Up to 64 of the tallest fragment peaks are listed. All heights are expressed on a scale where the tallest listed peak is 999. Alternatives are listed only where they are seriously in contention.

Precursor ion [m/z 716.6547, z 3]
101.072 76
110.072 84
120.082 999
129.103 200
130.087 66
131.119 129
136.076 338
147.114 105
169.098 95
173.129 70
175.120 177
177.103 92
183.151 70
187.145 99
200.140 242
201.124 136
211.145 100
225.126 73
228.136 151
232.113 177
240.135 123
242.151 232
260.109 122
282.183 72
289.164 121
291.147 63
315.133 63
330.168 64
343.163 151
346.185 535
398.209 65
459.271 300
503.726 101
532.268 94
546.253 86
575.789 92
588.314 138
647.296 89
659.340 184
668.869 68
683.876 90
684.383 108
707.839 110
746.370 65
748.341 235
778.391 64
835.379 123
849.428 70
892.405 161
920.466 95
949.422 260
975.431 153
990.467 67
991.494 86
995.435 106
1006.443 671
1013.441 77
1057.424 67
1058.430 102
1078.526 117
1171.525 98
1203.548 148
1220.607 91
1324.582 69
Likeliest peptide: LQSSSASYGGGFGGGSC[Carbamidomethyl]Q[Deamidated]LGGGR
Reliability: high, 99%
Next best: none in contention
Calculated mass: 2146.9338 Da; Error: +3.9 ppm; From protein: Keratin, type I cytoskeletal 13 (KRT13, P13646); Location: 5-27; Taxon: Homo sapiens; Residues the ladder does not order: L1-Q2, S3-Y8, G9-F12
Annotation:
ion	m/z
immonium Q	101.072
immonium F	120.082
immonium Y	136.076
y1	175.120
b2-NH3	225.126
LGG internal	228.136
b2	242.151
y3	289.164
y4	346.185
b4-H2O	398.209
y5	459.271
y11++	503.726
y6	588.314
y7	748.341
y8	835.379
y9	892.405
y10	949.422
y11	1006.443
y15	1324.582

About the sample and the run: This one is from Homo sapiens. Sample conditions: material: cell line; clinical group: cervical cancer; strain: ME180. Digestion of the proteins employed trypsin. Fragmentation was carried out by HCD.